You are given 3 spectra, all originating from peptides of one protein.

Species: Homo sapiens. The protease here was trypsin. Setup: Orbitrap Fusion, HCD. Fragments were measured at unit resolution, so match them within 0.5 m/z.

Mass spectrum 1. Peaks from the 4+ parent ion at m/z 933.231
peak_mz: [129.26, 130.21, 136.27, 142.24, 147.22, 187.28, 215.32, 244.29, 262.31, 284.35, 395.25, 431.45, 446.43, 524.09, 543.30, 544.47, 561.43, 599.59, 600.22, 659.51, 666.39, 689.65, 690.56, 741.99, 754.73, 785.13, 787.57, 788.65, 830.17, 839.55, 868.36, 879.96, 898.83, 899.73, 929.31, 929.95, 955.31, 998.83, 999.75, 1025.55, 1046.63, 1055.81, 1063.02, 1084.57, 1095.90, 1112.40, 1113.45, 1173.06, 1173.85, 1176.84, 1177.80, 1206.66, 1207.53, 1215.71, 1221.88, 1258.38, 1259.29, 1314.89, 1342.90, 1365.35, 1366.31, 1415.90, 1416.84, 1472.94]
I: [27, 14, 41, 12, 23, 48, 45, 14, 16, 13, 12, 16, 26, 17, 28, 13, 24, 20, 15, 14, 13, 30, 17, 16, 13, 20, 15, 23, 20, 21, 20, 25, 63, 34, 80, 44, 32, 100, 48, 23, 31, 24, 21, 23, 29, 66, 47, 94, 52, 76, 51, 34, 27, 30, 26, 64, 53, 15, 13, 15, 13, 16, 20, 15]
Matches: {"LTSELDKLTTLYENLSIHNQQLEEEVKDLADK": "99%"}
Matched peaks: [(129.26, "y1-H2O"), (136.27, "Y immonium"), (147.22, "y1"), (187.28, "a2"), (215.32, "b2"), (244.29, "y2-H2O"), (262.31, "y2"), (284.35, "b3-H2O"), (431.45, "b4"), (446.43, "y4"), (524.09, "y9++"), (561.43, "y5"), (659.51, "b6"), (666.39, "y17+++"), (689.65, "y6"), (690.56, "y6 M+1"), (741.99, "y19+++"), (754.73, "b13++"), (785.13, "y20+++"), (787.57, "b7"), (788.65, "y7"), (830.17, "y14++"), (839.55, "y21+++"), (868.36, "b15++"), (898.83, "y15++"), (955.31, "y16++"), (998.83, "y17++"), (1046.63, "y9"), (1063.02, "y27+++"), (1084.57, "b10-H2O or b19-H2O++"), (1095.90, "b28+++"), (1112.40, "y19++"), (1173.06, "y30+++"), (1176.84, "y20++"), (1206.66, "y31+++"), (1215.71, "b11"), (1221.88, "b21++"), (1258.38, "y21++"), (1314.89, "y22++"), (1342.90, "b23++"), (1365.35, "y23++"), (1415.90, "y24++"), (1416.84, "y12")]

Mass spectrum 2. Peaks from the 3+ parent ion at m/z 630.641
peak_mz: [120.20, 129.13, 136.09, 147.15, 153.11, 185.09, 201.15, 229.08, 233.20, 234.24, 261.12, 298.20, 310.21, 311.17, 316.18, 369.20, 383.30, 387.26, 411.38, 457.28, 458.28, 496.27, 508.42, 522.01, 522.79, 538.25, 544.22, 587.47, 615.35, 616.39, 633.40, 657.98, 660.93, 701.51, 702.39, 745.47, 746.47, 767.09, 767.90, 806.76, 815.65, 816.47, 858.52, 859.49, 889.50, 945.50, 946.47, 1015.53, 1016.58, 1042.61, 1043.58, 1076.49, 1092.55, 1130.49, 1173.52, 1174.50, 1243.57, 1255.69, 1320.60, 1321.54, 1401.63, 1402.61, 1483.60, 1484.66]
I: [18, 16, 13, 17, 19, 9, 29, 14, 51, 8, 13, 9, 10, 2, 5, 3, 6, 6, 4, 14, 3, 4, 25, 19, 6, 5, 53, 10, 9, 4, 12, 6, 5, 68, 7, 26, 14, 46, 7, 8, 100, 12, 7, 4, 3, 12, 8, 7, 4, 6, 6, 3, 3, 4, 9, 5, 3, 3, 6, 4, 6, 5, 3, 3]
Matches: {"LFPMSALDGRETDFYK": "99%"}
Matched peaks: [(120.20, "F immonium"), (129.13, "y1-H2O"), (136.09, "Y immonium"), (147.15, "y1"), (229.08, "y3++"), (233.20, "a2"), (261.12, "b2"), (310.21, "y2"), (457.28, "y3"), (458.28, "y3 M+1"), (508.42, "y8++"), (544.22, "y14+++"), (657.98, "y11++"), (701.51, "y12++"), (767.09, "y13++"), (815.65, "y14++"), (1015.53, "y8"), (1016.58, "y8 M+1"), (1130.49, "y9"), (1243.57, "y10"), (1401.63, "y12"), (1402.61, "y12 M+1")]

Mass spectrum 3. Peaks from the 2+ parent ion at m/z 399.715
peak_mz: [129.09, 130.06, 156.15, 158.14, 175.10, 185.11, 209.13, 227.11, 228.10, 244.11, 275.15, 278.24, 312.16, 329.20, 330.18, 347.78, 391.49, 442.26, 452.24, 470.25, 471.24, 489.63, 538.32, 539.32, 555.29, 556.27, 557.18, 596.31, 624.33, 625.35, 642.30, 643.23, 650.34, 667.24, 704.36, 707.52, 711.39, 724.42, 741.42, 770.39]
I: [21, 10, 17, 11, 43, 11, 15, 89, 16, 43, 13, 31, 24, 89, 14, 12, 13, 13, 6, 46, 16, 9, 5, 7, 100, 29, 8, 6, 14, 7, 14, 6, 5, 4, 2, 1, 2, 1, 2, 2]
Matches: {"SRPEPGR": "95%"}
Matched peaks: [(158.14, "y1-NH3"), (175.10, "y1"), (227.11, "b2-NH3"), (244.11, "b2"), (278.24, "y5++"), (312.16, "y3-NH3"), (329.20, "y3"), (442.26, "a4"), (452.24, "b4-H2O"), (470.25, "b4"), (471.24, "b4 M+1"), (538.32, "y5-NH3"), (539.32, "a5"), (555.29, "y5"), (556.27, "y5 M+1"), (596.31, "a6"), (624.33, "b6"), (625.35, "b6 M+1"), (711.39, "y6")]

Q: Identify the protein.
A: Serine/threonine-protein kinase MRCK alpha (CDC42BPA, Q5VT25).